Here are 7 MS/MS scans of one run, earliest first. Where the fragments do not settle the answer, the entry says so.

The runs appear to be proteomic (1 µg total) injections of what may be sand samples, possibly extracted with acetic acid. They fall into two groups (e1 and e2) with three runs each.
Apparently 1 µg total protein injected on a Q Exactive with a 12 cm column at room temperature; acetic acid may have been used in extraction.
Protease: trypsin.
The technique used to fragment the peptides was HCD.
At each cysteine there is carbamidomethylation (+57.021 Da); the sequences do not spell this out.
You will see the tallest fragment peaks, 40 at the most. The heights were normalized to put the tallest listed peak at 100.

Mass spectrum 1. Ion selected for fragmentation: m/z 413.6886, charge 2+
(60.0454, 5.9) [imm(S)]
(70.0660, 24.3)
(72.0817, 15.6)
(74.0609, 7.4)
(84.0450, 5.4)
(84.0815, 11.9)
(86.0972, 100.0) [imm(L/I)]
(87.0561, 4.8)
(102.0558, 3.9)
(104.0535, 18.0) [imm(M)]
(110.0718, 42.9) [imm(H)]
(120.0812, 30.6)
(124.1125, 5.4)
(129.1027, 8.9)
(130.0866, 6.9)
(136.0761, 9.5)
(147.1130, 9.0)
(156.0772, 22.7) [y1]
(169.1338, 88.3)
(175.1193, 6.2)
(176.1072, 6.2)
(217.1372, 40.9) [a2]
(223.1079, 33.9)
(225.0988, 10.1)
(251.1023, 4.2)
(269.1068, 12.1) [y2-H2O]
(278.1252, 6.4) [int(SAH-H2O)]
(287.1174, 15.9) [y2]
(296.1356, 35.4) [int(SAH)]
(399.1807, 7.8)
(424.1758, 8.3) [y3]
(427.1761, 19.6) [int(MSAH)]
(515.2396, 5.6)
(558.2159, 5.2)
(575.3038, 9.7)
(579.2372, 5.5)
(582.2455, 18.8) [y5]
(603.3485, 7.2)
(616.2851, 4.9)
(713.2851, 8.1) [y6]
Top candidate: LMSAHMH
Estimated probability: 85%
Lower-ranked matches: none

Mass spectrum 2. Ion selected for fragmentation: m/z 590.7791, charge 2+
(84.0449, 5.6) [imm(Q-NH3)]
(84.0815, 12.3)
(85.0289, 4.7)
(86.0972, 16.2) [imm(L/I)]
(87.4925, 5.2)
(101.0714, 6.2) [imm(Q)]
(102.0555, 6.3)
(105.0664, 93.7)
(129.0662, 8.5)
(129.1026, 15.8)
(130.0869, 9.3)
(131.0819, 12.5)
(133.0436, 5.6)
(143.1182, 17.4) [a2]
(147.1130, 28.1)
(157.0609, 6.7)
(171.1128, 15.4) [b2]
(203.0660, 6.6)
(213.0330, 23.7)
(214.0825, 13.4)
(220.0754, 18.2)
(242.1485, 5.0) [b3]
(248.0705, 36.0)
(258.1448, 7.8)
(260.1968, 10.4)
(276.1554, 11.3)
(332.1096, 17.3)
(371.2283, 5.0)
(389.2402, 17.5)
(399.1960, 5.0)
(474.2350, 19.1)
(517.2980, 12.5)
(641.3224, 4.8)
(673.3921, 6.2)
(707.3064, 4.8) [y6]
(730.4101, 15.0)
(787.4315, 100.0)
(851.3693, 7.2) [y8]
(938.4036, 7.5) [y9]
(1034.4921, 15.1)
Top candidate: GLASGSGDQTMR with an M+1 precursor
Estimated probability: 75%
Lower-ranked matches: none

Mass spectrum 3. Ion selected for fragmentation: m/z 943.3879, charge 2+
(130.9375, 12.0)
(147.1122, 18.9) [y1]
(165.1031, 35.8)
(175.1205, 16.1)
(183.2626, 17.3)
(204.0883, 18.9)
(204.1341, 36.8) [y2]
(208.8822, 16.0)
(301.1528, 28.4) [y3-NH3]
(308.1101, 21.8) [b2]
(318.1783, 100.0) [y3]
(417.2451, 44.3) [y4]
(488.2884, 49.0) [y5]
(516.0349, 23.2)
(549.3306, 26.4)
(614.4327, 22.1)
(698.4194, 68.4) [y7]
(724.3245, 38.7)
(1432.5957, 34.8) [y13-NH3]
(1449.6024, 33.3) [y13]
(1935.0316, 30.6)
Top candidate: FCQCDNDSCPLAVNGK with an M+1 precursor
Estimated probability: 95%
Lower-ranked matches: none

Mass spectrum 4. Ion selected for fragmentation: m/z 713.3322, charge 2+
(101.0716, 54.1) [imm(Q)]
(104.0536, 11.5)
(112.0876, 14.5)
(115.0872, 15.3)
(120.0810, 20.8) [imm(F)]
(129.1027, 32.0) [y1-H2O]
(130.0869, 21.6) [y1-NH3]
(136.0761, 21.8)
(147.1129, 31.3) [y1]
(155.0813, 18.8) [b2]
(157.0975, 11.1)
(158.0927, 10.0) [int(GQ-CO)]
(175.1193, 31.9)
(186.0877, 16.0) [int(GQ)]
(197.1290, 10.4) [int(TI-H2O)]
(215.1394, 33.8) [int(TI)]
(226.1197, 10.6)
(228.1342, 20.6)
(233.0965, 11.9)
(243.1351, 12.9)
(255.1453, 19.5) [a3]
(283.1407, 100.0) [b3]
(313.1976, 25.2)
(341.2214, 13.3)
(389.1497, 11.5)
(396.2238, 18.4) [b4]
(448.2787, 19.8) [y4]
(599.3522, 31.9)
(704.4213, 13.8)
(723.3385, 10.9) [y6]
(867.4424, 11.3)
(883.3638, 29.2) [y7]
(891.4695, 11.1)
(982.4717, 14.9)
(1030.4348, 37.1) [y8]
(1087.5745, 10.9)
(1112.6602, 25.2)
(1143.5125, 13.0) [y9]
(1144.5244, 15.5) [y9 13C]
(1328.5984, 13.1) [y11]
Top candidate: PGQLFCCDSTIK
Estimated probability: 99%
Lower-ranked matches: none

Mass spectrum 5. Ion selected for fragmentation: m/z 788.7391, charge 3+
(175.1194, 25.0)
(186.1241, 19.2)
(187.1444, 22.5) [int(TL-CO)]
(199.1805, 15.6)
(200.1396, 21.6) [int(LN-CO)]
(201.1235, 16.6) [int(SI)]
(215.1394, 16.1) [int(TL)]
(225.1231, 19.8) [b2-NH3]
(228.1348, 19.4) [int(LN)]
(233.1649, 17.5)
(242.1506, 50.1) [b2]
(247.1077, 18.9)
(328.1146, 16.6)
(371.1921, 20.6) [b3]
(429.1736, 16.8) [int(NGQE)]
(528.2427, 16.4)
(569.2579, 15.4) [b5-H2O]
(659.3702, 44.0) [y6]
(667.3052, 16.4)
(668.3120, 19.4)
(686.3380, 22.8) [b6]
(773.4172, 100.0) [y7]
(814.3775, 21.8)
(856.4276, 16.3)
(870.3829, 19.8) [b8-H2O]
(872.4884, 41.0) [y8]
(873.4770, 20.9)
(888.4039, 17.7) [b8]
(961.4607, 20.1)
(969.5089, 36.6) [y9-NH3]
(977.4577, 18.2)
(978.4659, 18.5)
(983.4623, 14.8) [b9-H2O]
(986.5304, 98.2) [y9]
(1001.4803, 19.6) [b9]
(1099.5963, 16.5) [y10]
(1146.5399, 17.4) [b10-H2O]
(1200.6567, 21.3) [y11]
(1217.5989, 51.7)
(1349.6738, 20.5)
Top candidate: LQESEVN[+0.9840]SIYTLNVNGQEVVK
Estimated probability: 95%
Lower-ranked matches: none

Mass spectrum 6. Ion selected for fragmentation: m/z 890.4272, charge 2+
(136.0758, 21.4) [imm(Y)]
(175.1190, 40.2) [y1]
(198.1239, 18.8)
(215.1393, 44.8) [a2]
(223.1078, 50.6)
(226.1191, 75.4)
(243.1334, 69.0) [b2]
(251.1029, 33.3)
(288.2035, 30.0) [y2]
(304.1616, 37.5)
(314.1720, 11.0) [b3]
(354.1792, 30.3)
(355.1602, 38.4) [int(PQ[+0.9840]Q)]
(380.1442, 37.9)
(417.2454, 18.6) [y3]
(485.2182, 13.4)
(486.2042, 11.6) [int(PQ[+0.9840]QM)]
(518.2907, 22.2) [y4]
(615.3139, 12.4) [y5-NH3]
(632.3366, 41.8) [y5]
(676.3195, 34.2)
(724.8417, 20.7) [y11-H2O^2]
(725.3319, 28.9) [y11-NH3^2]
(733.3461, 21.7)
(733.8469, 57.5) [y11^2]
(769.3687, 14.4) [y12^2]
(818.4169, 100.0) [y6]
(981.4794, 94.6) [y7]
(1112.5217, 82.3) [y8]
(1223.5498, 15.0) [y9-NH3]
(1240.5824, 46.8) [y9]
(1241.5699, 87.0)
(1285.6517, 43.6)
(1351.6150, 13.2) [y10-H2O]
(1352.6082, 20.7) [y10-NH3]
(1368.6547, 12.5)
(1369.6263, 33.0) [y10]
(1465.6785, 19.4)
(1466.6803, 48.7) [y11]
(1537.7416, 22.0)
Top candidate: LEAPQ[+0.9840]QMYWNTELR
Estimated probability: 75%
Lower-ranked matches: LEAPQQ[+0.9840]MYWNTELR (confidence 20%)
The fragments leave the site open.

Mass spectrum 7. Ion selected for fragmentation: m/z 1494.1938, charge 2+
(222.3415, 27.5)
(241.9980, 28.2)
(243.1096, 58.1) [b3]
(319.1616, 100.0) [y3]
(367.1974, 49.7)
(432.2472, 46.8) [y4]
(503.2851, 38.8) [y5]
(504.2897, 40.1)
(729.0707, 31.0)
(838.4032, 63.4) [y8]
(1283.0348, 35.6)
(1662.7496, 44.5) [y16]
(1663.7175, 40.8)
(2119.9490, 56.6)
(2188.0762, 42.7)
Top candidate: NAGLEPSSIIDEVTGNSNTSYGYDALN[+0.9840]GK
Estimated probability: 55%
Lower-ranked matches: none